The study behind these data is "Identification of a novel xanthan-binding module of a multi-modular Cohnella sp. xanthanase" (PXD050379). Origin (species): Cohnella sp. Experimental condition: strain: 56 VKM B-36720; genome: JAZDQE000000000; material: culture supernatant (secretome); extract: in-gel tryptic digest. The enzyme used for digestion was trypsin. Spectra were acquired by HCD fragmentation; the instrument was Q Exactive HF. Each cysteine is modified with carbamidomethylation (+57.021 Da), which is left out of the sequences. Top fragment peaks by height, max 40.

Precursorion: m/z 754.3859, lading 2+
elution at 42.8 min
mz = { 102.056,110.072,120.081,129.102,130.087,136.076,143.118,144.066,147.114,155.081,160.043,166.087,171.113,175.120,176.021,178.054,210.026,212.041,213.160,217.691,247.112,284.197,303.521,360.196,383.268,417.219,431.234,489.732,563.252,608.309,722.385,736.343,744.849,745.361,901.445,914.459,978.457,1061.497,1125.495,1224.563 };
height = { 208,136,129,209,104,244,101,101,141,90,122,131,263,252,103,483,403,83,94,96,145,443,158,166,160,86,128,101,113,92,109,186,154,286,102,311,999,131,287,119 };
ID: AVIVM(ox)PETM(ox)SLER - high
Molecular formula: C63H110N16O22S2 | Share of listed intensity explained: 52% | Protein match: Cysteine synthase (cysK, A0ABT6TR73) | Order taken from the database: A1-V2, P6-E12
Annotated peaks:
175.120	y(1)
978.457	y(8)
489.732	y(8)^2+
1125.495	y(9)
563.252	y(9)^2+
1224.563	y(10)
171.113	b(2)
284.197	b(3)
383.268	b(4)
914.459	y(8)-CH4SO
1061.497	y(9)-CH4SO
143.118	a(2)
722.385	parent-CH4SO^2+
213.160	int VI
247.112	int VM(ox)
360.196	int IVM(ox)
102.056	E immonium